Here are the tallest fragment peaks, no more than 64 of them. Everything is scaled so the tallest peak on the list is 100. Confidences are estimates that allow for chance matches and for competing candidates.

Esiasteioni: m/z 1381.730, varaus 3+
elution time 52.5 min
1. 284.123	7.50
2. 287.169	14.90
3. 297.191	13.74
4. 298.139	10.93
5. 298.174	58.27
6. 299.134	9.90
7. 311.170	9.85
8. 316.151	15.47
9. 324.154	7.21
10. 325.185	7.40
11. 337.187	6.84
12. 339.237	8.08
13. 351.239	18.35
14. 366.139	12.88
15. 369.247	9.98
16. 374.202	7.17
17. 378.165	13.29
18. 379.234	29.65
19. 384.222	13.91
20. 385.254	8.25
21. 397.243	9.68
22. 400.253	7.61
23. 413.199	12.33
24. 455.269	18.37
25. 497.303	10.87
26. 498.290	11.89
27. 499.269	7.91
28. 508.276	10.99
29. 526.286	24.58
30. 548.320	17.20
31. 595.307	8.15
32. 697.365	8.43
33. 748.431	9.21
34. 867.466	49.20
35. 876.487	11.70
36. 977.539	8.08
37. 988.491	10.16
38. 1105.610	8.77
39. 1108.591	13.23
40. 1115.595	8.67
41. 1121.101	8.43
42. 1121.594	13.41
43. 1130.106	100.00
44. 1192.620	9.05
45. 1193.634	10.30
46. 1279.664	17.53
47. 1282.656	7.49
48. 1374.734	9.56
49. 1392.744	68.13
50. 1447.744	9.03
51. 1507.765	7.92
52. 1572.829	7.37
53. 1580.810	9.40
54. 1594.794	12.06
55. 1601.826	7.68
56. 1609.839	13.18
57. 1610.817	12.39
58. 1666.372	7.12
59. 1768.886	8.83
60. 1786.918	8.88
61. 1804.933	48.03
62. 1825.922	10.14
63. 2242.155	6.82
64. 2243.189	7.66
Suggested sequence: TGKPLSVELGPGIMGAIFDGIQRPLSDISSQTQSIYIPR picked at isotope +1 (confidence 0.80) or TGKPLSVELGPGIMGAIFDGIQ(deam)RPLSDISSQTQSIYIPR (confidence 0.05)
The extra dalton could be deamidation or an isotope peak.
From protein: V-type proton ATPase catalytic subunit A (ATP6V1A, P38606) | Protein's organism: Homo sapiens | Observed mass: 4142.168 Da (M+1 peak)
Peak identities for the first candidate:
* 287.169 = b3
* 298.139 = internal SVE-H2O
* 298.174 = internal PLS
* 316.151 = internal SVE
* 325.185 = internal LGPG
* 339.237 = internal KPL
* 374.202 = internal YIP
* 384.222 = b4
* 385.254 = y3
* 397.243 = internal PLSV
* 413.199 = internal PLSD
* 455.269 = internal GIQR
* 497.303 = b5
* 526.286 = internal PLSVE
* 548.320 = y4
* 748.431 = y6
* 876.487 = y7
* 977.539 = y8
* 1105.610 = y9
* 1121.101 = y20-H2O^2+
* 1121.594 = y20-NH3^2+
* 1130.106 = y20^2+
* 1192.620 = y10
* 1279.664 = y11
* 1374.734 = y12-H2O
* 1392.744 = y12
* 1507.765 = y13
* 1580.810 = y29^2+
* 1594.794 = y14
* 1786.918 = y16-H2O
* 1804.933 = y16
* 2242.155 = y20-NH3

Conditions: Source organism: Homo sapiens. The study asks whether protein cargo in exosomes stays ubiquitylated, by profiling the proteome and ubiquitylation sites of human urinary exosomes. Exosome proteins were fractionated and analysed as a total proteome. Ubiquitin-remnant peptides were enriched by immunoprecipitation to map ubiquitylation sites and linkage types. The sample: material: urinary exosomes. Proteolysis: trypsin. Spectra were acquired by HCD fragmentation.